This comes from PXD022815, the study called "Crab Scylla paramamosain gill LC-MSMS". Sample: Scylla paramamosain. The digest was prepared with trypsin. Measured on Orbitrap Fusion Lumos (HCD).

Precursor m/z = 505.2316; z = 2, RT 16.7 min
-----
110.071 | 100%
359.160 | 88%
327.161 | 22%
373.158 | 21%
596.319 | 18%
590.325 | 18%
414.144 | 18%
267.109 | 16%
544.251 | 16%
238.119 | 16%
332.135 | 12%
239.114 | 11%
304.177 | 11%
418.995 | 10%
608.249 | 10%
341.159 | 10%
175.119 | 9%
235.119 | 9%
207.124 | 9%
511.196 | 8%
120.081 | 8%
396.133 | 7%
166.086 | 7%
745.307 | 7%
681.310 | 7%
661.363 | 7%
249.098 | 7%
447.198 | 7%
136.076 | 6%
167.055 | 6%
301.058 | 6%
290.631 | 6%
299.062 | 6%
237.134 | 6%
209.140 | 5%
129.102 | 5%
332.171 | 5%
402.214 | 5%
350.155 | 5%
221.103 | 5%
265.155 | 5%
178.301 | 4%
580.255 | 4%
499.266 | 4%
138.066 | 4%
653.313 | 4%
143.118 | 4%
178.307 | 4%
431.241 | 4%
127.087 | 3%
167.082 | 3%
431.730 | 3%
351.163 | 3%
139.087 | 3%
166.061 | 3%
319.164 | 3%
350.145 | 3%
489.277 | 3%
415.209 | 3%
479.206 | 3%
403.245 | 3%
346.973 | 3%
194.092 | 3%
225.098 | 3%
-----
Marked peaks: 166.086 y1 +F; 265.155 y2 +V; 402.214 y3 +H; 499.266 y4 +P; 596.319 y5 +P; 267.109 b2 +HE; 414.144 b3 +M[Oxidation]; 511.196 b4 +P; 608.249 b5 +P; 745.307 b6 +H; 373.158 b6^2; 249.098 b2-H2O; 350.145 b3-CH4SO; 396.133 b3-H2O; 447.198 b4-CH4SO; 544.251 b5-CH4SO; 681.310 b6-CH4SO; 239.114 a2; 580.255 a5; 332.171 PPH internal; 431.241 PPHV internal; 479.206 M[Oxidation]PPH internal; 110.071 immonium H; 120.081 immonium F
Peptide: HEM[Oxidation]PPHVF (prob. 0.99)
Modifications: oxidation on M3
Elemental formula: C46H64N12O12S
Theoretical neutral mass: 1008.4487 Da
Mass error: -0.1 ppm
Backbone bonds with an ion: 6 of 7
Source protein: Myosin heavy chain (O3P69_008208, A0AAW0T1N7)
Species: Scylla paramamosain
Observed mass: 1008.449 Da
Termini: one end was not made by the enzyme